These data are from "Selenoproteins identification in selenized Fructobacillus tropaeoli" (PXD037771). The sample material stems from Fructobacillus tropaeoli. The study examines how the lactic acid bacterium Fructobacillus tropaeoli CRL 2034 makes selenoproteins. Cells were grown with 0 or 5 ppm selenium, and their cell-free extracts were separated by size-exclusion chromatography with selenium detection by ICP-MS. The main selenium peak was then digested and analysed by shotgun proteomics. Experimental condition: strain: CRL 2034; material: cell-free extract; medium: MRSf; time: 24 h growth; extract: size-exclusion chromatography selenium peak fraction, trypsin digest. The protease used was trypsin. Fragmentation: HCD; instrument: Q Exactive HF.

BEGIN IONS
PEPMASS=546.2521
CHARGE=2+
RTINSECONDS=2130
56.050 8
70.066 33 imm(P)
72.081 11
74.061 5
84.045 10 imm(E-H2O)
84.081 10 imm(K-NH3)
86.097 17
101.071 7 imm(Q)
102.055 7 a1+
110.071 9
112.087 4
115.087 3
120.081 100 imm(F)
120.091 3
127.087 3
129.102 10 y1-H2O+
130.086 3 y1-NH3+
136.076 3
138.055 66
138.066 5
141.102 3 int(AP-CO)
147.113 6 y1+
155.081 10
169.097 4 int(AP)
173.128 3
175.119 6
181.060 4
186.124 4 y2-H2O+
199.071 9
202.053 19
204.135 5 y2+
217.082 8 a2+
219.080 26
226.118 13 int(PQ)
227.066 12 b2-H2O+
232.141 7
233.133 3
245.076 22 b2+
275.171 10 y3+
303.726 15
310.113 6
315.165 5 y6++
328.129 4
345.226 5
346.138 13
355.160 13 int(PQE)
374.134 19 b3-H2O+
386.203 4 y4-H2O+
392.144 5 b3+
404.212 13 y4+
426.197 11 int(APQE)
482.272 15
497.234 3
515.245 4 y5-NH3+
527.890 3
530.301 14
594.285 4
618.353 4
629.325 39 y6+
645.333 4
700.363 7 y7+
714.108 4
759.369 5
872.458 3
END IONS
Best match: EDFAPQEAGK (prob. 99%)
Chemical formula: C47H70N12O18
Calculated monoisotopic mass: 1090.4931 Da
Intensity explained: 54%
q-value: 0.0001
Protein: Cysteine--tRNA ligase (cysS, A0A3F3H0W4)
Position in protein: 13-22
Species: Fructobacillus tropaeoli
Measured neutral mass: 1090.490 Da